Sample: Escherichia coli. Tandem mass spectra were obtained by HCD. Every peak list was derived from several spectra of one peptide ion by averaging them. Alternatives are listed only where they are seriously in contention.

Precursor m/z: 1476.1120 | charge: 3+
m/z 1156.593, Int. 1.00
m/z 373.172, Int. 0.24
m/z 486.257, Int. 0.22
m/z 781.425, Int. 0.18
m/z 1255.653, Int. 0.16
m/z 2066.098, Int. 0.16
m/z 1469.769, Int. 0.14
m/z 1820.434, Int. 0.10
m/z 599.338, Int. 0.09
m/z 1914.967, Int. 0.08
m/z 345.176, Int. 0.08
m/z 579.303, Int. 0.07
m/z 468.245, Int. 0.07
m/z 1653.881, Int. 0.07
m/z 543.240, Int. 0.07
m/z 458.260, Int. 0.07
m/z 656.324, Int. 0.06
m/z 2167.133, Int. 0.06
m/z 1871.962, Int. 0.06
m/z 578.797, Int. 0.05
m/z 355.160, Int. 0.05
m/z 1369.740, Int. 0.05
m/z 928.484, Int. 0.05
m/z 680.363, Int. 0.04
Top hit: SDGLIISTPTGSTAYSLSAGGPILTPSLDAITLVPMFPHTLSAR (confidence 0.90)
Elemental formula: C198H321N49O63S
Explained intensity: 89%
From protein: NAD kinase (nadK, P0A7B3)
Location: 176-219
Residues whose order the peaks leave open: S1-L4, S7-T8, P9-L24, P26-D29, A30-I31, T32-L33, P35-M36, P38-R44
Peak identities: 781.425 [y7]; 928.484 [y8 +F]; 1156.593 [y10 +PM]; 578.797 [y10²⁺]; 1255.653 [y11 +V]; 1469.769 [y13 +TL]; 1653.881 [y15 +AI]; 2066.098 [y19]; 2167.133 [y20 +T]; 1820.434 [y36²⁺]; 373.172 [b4]; 486.257 [b5 +I]; 599.338 [b6 +I]; 355.160 [b4-H2O]; 468.245 [b5-H2O]; 345.176 [a4]; 458.260 [a5]; 579.303 [y10²⁺ M+1]